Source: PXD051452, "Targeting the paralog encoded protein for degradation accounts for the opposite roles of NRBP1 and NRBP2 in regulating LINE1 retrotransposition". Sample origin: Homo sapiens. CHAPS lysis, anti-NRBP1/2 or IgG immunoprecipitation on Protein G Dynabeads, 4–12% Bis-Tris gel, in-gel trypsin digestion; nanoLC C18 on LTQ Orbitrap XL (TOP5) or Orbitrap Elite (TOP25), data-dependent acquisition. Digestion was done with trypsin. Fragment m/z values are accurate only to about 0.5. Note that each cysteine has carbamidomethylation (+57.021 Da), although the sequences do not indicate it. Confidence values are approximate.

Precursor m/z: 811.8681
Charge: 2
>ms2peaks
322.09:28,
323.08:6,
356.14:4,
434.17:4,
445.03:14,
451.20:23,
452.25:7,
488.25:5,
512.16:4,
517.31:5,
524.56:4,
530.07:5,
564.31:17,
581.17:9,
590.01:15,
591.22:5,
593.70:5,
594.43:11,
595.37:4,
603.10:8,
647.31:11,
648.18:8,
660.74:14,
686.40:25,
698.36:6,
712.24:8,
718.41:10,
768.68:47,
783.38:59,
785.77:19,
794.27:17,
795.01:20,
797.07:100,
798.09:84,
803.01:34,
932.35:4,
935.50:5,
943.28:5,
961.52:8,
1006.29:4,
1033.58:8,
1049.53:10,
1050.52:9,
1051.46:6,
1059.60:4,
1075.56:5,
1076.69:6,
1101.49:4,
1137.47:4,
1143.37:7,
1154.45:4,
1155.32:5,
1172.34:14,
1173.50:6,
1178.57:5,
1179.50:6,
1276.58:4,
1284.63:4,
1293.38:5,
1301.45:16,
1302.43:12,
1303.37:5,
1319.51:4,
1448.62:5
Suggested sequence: [+26.0157]-SSEDENENKIEFR [80%]
Peak labels: 322.09: y2, 434.17: y3-NH3, 445.03: b4, 451.20: y3, 452.25: y3 13C, 564.31: y4, 590.01: y9++, 647.31: y10++, 712.24: y11++, 803.01: precursor-H2O++, 935.50: y7, 1049.53: y8, 1154.45: b10-H2O, 1155.32: b10-NH3, 1172.34: b10, 1173.50: b10 13C, 1178.57: y9, 1276.58: y10-NH3, 1293.38: y10, 1301.45: b11, 1302.43: b11 13C, 1448.62: b12